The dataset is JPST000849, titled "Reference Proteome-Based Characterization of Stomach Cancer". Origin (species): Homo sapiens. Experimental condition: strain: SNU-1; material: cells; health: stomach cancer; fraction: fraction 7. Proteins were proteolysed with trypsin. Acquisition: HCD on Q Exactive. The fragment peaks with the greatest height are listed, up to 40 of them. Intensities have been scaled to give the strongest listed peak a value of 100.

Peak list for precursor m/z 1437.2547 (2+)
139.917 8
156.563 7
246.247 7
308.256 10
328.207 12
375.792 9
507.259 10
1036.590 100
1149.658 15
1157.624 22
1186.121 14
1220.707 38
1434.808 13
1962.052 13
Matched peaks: y9 at 1036.590, y11 at 1220.707, y10 at 1149.658, y2 at 328.207
Proposed sequence: GGGGFGAGPGPGGLQSGQTIALPAQGLIEFR[Label:13C(6)] - 60%; or something else - 40%